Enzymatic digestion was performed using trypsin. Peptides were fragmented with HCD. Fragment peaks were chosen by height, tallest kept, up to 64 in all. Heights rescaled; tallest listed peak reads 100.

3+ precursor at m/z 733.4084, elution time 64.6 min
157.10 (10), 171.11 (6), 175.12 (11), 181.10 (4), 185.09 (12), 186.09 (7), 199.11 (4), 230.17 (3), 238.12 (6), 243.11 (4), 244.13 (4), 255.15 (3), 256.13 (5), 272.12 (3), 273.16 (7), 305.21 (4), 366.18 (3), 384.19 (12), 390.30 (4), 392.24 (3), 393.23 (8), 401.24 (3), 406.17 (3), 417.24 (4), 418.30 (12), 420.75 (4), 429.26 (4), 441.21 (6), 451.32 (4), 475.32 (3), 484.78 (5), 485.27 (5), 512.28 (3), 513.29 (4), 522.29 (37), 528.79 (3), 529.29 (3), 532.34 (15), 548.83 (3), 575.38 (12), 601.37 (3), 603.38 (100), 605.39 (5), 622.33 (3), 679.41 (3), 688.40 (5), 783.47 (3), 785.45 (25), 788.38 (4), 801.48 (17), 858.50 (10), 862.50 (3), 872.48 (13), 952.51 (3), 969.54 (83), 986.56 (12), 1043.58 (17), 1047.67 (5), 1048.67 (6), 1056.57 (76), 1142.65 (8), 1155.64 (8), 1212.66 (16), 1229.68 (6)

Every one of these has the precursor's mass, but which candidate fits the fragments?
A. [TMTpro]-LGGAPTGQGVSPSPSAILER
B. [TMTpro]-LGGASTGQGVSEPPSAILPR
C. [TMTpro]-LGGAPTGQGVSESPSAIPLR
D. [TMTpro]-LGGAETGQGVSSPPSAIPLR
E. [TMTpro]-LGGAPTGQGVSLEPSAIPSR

A; [TMTpro]-LGGAPTGQGVSPSPSAILER. In terms of matched b and y ions, the counts are 23 for A, 5 for B, 18 for C, 5 for D and 17 for E.

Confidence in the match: confident
Peaks accounted for:
157.10,internal GV
171.11,internal PT-28
175.12,y1
181.10,internal PT-18
185.09,internal SP
186.09,internal GQ
199.11,internal PT
238.12,internal PTG-18
243.11,internal GQG
244.13,internal GVS
256.13,internal PTG
272.12,internal SPS
305.21,tag ion
384.19,internal PTGQ
390.30,a1
393.23,y7^2
417.24,y3
418.30,b1
441.21,internal PTGQG
475.32,b2
485.27,y9^2
528.79,y10^2
529.29,y10^2 isotope
532.34,b3
575.38,a4
601.37,y5
603.38,b4
688.40,y6
783.47,b6-18
785.45,y7
801.48,b6
858.50,b7
872.48,y8
952.51,y9-17
969.54,y9
986.56,b8
1043.58,b9
1056.57,y10
1142.65,b10
1155.64,y11
1212.66,y12
1229.68,b11